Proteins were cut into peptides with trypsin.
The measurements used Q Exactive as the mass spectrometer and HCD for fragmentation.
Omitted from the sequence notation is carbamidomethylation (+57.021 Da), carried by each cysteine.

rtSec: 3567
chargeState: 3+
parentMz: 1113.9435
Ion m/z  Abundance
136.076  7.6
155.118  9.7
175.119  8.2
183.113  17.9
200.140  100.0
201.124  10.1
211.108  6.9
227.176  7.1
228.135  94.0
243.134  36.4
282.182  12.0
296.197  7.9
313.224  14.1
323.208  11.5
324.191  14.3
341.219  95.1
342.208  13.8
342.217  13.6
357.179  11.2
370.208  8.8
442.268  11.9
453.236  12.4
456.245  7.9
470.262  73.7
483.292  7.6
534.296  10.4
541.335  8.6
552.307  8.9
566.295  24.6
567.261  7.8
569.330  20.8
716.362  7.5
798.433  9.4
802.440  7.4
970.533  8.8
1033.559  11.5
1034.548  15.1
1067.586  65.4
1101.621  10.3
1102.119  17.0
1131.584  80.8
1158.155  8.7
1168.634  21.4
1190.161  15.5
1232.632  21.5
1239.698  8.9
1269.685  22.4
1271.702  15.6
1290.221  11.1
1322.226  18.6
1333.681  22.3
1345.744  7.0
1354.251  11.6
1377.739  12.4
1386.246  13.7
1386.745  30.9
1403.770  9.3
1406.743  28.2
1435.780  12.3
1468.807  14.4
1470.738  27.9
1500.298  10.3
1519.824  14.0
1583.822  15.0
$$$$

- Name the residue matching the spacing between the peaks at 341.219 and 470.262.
  gap=129.043; residue=glutamate (E); residue mass=129.043

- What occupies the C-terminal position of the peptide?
  That is arginine (R).

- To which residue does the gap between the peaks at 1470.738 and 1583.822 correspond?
  Between the peaks lies a gap of 113.084, matching leucine or isoleucine (L/I), for which the residue mass is 113.084.

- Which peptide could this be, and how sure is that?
  - NLLEVQTYISILQQIIHTTPPASIVTSGM(ox)R (confidence 0.99)

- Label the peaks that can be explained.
  136.076: Y immonium, 175.119: y1, 183.113: int IS-18, 200.140: a2, 201.124: int IS, 211.108: b2-17, 227.176: int LL, 228.135: b2, 243.134: int LE, 313.224: a3, 323.208: b3-18, 324.191: b3-17, 341.219: b3, 357.179: int EVQ, 370.208: int LQQ, 442.268: a4, 453.236: b4-17, 470.262: b4, 483.292: int ILQQ, 534.296: y11-64(2+), 541.335: a5, 552.307: b5-17, 566.295: y11(2+), 567.261: y5, 569.330: b5, 798.433: b7, 802.440: y8-64, 970.533: y10-64, 1033.559: y19(2+), 1067.586: y11-64, 1131.584: y11, 1158.155: y22-64(2+), 1168.634: y12-64, 1190.161: y22(2+), 1232.632: y12, 1239.698: y23-64(2+), 1269.685: y13-64, 1271.702: y23(2+), 1290.221: y24-64(2+), 1322.226: y24(2+), 1333.681: y13, 1354.251: y25-64(2+), 1377.739: y25-17(2+), 1386.246: y25(2+), 1386.745: y25(2+) isotope, 1403.770: y26-64(2+), 1406.743: y14-64, 1435.780: y26(2+), 1470.738: y14, 1500.298: y27(2+), 1519.824: y15-64, 1583.822: y15

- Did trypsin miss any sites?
  Zero.

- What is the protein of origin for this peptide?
  Filensin (BFSP1, Q12934), residues 179 to 208.

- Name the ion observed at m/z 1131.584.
  The peak at m/z 1131.584 comes from y11, that is, the last 11 residues (PPASIVTSGMR), charge 1+.